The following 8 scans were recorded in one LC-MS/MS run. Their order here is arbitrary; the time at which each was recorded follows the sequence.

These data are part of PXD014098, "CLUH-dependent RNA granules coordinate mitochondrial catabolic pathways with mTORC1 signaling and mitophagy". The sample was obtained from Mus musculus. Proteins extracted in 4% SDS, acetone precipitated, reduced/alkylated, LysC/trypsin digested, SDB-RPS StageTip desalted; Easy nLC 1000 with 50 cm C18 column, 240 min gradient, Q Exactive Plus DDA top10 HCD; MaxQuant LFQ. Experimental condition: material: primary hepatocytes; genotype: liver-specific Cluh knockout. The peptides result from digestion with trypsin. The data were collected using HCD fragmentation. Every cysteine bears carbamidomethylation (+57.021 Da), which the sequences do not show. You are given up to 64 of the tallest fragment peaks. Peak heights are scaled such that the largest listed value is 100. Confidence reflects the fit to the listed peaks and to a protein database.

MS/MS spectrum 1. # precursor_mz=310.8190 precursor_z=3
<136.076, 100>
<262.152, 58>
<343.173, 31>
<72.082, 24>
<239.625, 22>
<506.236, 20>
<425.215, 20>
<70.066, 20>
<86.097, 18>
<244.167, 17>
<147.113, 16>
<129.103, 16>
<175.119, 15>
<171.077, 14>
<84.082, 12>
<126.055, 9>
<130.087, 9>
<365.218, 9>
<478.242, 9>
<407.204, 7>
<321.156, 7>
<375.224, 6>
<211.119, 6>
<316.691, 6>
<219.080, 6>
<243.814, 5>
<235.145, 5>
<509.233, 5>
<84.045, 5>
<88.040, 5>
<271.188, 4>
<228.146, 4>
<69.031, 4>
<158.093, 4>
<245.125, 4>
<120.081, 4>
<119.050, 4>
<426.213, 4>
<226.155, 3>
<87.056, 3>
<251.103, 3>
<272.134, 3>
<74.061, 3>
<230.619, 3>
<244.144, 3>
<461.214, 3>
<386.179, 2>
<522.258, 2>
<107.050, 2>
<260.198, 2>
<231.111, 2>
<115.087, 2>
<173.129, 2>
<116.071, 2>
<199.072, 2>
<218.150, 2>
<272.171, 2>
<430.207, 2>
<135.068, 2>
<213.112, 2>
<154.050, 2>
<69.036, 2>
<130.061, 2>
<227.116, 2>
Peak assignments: 88.04 -> imm D; 136.08 -> imm Y; 158.09 -> y1-NH3; 175.12 -> y1; 211.12 -> b2-NH3; 213.11 -> y3^2; 228.15 -> b2; 245.13 -> y2-NH3; 251.10 -> internal-YS; 262.15 -> y2; 272.13 -> internal-RD; 343.17 -> b3; 407.20 -> y3-H2O; 425.22 -> y3; 430.21 -> y6^2; 478.24 -> a4; 506.24 -> b4
Plausible peptides:
* ARDYYSR	99%
RT: 14.4 min

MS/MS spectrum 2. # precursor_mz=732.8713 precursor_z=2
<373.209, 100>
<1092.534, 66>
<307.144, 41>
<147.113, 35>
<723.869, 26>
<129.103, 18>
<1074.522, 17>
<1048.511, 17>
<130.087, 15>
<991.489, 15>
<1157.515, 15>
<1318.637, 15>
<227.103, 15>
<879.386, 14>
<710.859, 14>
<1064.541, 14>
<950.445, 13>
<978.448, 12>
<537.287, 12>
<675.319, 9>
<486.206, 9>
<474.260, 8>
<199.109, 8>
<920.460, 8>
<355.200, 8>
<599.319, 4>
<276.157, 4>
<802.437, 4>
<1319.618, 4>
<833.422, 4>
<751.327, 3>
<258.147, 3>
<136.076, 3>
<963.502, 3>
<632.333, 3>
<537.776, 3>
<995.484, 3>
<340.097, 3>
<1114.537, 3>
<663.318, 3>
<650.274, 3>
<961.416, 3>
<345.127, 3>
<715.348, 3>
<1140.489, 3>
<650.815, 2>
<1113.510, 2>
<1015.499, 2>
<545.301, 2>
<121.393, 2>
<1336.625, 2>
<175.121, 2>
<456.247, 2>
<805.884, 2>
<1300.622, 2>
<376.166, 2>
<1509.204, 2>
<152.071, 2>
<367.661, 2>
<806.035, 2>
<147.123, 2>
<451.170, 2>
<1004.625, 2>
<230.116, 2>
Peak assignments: 129.10 -> y1-H2O; 130.09 -> y1-NH3; 136.08 -> imm Y; 147.11 -> y1; 199.11 -> internal-TP; 227.10 -> internal-PE; 230.12 -> internal-ASA; 258.15 -> y2-H2O; 276.16 -> y2; 355.20 -> y3-H2O; 373.21 -> y3; 456.25 -> y4-H2O; 474.26 -> y4; 537.29 -> y10^2; 537.78 -> b10-H2O^2; 545.30 -> y5; 632.33 -> y6; 650.82 -> b12-H2O^2; 663.32 -> b5; 723.87 -> p-H2O^2; 802.44 -> y8; 833.42 -> b7; 920.46 -> b8; 963.50 -> a9; 991.49 -> b9; 1064.54 -> a10; 1074.52 -> b10-H2O; 1092.53 -> b10; 1300.62 -> b12-H2O; 1318.64 -> b12
Plausible peptides:
* LYDRDVASATPEK	99%
RT: 46.5 min

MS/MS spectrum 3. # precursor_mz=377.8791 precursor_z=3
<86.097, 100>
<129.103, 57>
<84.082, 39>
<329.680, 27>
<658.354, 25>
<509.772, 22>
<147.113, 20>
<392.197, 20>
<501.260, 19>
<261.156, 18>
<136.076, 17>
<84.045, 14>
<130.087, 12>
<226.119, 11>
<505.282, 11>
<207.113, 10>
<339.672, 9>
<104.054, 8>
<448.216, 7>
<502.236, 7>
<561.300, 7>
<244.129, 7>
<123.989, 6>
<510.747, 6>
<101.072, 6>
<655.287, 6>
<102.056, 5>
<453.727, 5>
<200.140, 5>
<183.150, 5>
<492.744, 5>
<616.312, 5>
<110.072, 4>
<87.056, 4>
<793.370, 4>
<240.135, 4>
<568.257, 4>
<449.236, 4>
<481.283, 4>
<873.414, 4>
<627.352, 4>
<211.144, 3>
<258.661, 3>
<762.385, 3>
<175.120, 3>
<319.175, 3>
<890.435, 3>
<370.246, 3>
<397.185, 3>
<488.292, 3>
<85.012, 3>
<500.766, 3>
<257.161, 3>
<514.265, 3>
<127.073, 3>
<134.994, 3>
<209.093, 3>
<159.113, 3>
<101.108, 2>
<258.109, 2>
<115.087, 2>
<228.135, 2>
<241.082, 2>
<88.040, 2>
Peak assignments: 84.05 -> imm E-H2O; 84.08 -> imm K-NH3; 86.10 -> imm L/I; 87.06 -> imm N; 101.07 -> imm Q; 101.11 -> imm K; 102.06 -> imm E; 104.05 -> imm M; 129.10 -> y1-H2O; 130.09 -> y1-NH3; 147.11 -> y1; 244.13 -> y2-NH3; 257.16 -> internal-KQ; 258.11 -> internal-QE; 261.16 -> y2; 370.25 -> b3; 392.20 -> y3; 481.28 -> b4-H2O; 500.77 -> y8-H2O^2; 501.26 -> y8-NH3^2; 502.24 -> internal-EQLM; 505.28 -> y4; 509.77 -> y8^2; 514.27 -> internal-KQEQ; 616.31 -> y5-NH3; 627.35 -> b5; 762.39 -> y6; 873.41 -> y7-NH3; 890.44 -> y7
Plausible peptides:
* IKQEQLMNK	99%
RT: 30.1 min

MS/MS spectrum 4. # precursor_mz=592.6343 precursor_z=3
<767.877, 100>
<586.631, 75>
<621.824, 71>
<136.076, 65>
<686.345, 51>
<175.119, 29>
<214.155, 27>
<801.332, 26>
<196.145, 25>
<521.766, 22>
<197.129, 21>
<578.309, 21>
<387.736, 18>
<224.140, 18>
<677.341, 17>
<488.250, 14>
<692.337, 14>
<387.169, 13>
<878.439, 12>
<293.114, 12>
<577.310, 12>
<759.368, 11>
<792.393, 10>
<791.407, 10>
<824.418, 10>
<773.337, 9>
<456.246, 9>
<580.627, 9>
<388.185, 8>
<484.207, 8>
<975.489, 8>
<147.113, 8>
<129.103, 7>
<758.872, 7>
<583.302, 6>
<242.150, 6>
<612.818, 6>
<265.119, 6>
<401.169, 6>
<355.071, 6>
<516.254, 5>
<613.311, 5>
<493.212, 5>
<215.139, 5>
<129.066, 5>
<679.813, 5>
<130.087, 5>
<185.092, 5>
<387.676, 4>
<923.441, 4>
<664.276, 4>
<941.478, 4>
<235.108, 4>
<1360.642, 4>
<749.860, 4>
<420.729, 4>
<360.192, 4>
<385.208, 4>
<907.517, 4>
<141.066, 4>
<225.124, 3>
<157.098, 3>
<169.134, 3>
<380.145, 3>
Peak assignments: 136.08 -> imm Y; 175.12 -> y1; 214.16 -> a2; 224.14 -> b2-H2O; 225.12 -> b2-NH3; 242.15 -> b2; 265.12 -> internal-YE-CO; 293.11 -> internal-YE; 380.15 -> internal-YES; 385.21 -> y6^2; 388.19 -> b3-NH3; 420.73 -> y7^2; 456.25 -> y8^2; 521.77 -> y9^2; 578.31 -> y10^2; 586.63 -> p-H2O^3; 612.82 -> y11-H2O^2; 613.31 -> b11-H2O^2; 621.82 -> y11^2; 677.34 -> y12-H2O^2; 686.35 -> y12^2; 758.87 -> y13-H2O^2; 759.37 -> y13-NH3^2; 767.88 -> y13^2; 792.39 -> b14-H2O^2; 824.42 -> y14^2
Plausible peptides:
* QLYESLMAAHVSRDR	99%
RT: 89.3 min

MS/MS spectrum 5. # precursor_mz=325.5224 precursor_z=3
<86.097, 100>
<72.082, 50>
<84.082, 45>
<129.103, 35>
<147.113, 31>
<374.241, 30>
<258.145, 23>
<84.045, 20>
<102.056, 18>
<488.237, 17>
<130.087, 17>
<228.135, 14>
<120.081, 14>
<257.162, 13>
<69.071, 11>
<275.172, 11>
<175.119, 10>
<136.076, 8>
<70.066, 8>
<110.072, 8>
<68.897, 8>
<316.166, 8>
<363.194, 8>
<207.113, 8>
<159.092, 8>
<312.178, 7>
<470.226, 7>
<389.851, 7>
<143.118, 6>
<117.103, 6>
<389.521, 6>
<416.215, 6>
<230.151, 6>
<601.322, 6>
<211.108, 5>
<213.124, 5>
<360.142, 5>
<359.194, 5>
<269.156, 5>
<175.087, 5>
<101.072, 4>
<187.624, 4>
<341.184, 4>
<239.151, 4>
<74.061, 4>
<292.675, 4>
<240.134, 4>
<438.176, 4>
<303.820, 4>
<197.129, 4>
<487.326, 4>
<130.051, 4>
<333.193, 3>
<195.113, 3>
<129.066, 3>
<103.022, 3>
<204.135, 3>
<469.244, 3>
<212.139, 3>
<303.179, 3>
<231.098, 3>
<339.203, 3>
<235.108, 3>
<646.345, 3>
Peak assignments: 72.08 -> imm V; 74.06 -> y1^2; 84.05 -> imm E-H2O; 84.08 -> imm K-NH3; 86.10 -> imm L/I; 101.07 -> imm Q; 102.06 -> imm E; 129.10 -> y1-H2O; 130.09 -> y1-NH3; 147.11 -> y1; 187.62 -> y3^2; 212.14 -> b2-H2O; 213.12 -> b2-NH3; 228.14 -> internal-VQ; 230.15 -> b2; 231.10 -> internal-TE; 257.16 -> y2-H2O; 258.15 -> y2-NH3; 275.17 -> y2; 341.18 -> b3-H2O; 359.19 -> b3; 360.14 -> internal-TEE; 374.24 -> y3; 470.23 -> b4-H2O; 487.33 -> y4; 488.24 -> b4; 601.32 -> b5
Plausible peptides:
* KTEEIVQK	99%
RT: 15.6 min

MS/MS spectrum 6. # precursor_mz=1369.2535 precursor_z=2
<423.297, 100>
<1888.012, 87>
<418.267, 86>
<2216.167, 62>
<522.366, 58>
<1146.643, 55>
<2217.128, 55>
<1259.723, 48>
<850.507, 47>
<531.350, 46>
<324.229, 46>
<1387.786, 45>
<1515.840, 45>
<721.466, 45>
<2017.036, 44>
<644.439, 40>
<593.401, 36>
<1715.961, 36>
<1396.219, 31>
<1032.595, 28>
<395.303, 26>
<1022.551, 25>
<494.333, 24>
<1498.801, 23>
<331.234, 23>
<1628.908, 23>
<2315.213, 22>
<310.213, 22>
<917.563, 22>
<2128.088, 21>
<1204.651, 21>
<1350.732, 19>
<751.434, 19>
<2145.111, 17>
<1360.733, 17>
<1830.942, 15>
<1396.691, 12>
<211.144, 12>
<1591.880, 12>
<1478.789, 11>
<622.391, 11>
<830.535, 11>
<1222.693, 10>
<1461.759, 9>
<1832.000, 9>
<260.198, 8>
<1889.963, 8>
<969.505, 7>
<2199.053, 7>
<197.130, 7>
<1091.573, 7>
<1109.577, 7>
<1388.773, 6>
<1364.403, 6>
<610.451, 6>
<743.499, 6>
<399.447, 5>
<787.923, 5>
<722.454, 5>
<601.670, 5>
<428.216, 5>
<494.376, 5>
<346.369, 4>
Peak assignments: 197.13 -> b2; 211.14 -> internal-PI; 260.20 -> y2; 310.21 -> b3; 324.23 -> internal-PIL; 331.23 -> y3; 395.30 -> a4; 418.27 -> y4; 423.30 -> b4; 428.22 -> internal-VAQE; 494.33 -> internal-PILVA; 522.37 -> b5; 531.35 -> y5; 593.40 -> b6; 622.39 -> internal-PILVAQ; 644.44 -> y6; 721.47 -> b7; 743.50 -> y7; 830.54 -> y8; 850.51 -> b8; 917.56 -> y9; 1022.55 -> b10; 1032.60 -> y10; 1091.57 -> b11-H2O; 1109.58 -> b11; 1146.64 -> y11; 1204.65 -> b12-H2O; 1259.72 -> y12; 1350.73 -> b13; 1360.73 -> p-NH3^2; 1387.79 -> y13; 1461.76 -> b14-NH3; 1478.79 -> b14; 1498.80 -> y14-NH3; 1515.84 -> y14; 1591.88 -> b15; 1628.91 -> y15; 1715.96 -> y16; 1888.01 -> y18; 1889.96 -> b18-H2O; 2017.04 -> y19; 2128.09 -> y20-NH3; 2145.11 -> y20; 2216.17 -> y21; 2315.21 -> y22
Plausible peptides:
* VPILVAQEGDSLQQLNDSSVIISALK	99%
RT: 215.2 min

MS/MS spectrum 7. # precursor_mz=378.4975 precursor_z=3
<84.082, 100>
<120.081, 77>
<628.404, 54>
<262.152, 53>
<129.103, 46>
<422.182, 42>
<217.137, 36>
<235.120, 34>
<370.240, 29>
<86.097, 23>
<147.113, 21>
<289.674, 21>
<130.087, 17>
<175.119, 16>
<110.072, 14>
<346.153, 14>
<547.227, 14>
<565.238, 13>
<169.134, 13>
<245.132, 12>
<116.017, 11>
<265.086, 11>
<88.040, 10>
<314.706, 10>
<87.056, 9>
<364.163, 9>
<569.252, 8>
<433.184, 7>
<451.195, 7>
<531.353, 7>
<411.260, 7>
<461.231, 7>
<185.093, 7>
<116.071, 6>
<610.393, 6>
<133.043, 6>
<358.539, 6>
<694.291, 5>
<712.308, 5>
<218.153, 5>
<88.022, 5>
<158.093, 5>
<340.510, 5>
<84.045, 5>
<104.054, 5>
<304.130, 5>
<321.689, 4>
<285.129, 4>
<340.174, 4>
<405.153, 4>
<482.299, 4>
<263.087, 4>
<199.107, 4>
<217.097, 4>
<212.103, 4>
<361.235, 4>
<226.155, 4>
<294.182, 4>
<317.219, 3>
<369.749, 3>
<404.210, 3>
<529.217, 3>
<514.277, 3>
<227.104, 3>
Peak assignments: 84.05 -> imm E-H2O; 87.06 -> imm N; 110.07 -> imm H; 120.08 -> imm F; 133.04 -> imm C(cam); 158.09 -> y1-NH3; 175.12 -> y1; 217.10 -> b4-H2O^2; 235.12 -> b2; 262.15 -> y2; 285.13 -> y4^2; 346.15 -> b3-H2O; 364.16 -> b3; 405.15 -> y3-NH3; 422.18 -> y3; 433.18 -> b4-H2O; 451.20 -> b4; 547.23 -> b5-H2O; 565.24 -> b5; 569.25 -> y4; 694.29 -> b6-H2O; 712.31 -> b6
Plausible peptides:
* HPESNFCSR	99%
RT: 17.5 min

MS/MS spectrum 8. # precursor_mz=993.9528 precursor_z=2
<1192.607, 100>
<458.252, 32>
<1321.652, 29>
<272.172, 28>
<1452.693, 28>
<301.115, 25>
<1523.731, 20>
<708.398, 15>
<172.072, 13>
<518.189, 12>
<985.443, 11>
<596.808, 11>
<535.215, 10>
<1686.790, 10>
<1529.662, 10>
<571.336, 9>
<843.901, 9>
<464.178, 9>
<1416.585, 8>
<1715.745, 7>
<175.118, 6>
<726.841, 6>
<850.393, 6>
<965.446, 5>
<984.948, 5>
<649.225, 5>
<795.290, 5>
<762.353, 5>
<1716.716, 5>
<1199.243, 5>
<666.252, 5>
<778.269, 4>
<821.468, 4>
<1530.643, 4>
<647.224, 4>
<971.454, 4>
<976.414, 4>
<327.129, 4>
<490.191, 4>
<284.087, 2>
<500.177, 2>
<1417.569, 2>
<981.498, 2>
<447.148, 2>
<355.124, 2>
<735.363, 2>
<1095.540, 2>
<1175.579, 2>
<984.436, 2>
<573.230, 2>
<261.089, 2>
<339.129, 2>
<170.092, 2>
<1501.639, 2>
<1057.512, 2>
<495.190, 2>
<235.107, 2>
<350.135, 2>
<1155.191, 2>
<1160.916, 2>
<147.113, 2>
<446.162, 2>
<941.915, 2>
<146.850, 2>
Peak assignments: 172.07 -> b2; 175.12 -> y1; 235.11 -> internal-YA; 261.09 -> internal-ME; 272.17 -> y2; 284.09 -> b3-NH3; 301.12 -> b3; 350.14 -> internal-GEY; 446.16 -> b4-H2O; 447.15 -> b4-NH3; 458.25 -> y3; 464.18 -> b4; 495.19 -> internal-EYAM; 518.19 -> b5-NH3; 535.22 -> b5; 571.34 -> y4; 596.81 -> y9^2; 649.23 -> b6-NH3; 666.25 -> b6; 708.40 -> y5; 726.84 -> y11^2; 735.36 -> internal-PNCLHI; 778.27 -> b7-NH3; 795.29 -> b7; 821.47 -> y6; 843.90 -> y13^2; 981.50 -> y7; 984.95 -> p-H2O^2; 985.44 -> p-NH3^2; 1095.54 -> y8; 1175.58 -> y9-NH3; 1192.61 -> y9; 1321.65 -> y10; 1416.59 -> b12; 1452.69 -> y11; 1523.73 -> y12; 1529.66 -> b13; 1686.79 -> y13; 1715.75 -> b14
Plausible peptides:
* NGEYAMEPNCLHIWPR	99%
RT: 135.1 min